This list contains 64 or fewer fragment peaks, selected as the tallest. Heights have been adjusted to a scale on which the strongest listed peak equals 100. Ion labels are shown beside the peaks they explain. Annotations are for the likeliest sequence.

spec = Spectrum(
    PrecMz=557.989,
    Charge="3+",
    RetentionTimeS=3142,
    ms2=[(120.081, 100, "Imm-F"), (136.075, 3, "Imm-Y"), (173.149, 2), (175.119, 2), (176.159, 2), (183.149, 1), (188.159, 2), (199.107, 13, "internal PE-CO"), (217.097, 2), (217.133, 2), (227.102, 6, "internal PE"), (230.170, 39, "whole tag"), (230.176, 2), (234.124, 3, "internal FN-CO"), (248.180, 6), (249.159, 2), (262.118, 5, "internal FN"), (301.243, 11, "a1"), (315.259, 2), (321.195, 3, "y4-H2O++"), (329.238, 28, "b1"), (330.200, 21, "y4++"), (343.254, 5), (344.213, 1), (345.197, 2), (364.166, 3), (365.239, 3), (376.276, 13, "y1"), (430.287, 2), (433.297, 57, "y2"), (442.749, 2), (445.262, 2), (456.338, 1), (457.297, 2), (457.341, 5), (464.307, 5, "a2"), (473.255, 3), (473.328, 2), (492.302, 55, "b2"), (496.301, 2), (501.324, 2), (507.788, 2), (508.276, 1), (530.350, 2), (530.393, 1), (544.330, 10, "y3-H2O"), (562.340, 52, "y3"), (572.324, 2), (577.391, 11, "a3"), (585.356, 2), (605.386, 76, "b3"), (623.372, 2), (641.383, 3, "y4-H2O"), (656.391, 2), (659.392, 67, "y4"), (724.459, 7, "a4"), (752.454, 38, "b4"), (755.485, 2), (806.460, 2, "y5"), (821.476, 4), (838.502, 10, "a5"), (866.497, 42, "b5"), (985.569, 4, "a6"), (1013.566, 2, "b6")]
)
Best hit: (+229.16)-VYLFNFPEGK(+229.16), 99%
Monoisotopic mass: 1670.9438 Da
Cleavages seen: 9 of 9
Organism: Rattus norvegicus
Order not fixed by the main ion series: none

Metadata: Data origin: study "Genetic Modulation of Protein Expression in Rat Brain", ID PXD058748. Taxon: Rattus norvegicus. Recorded for this sample: material: whole brain. Cleavage enzyme: trypsin. The measurements used Orbitrap Fusion as the mass spectrometer and HCD for fragmentation.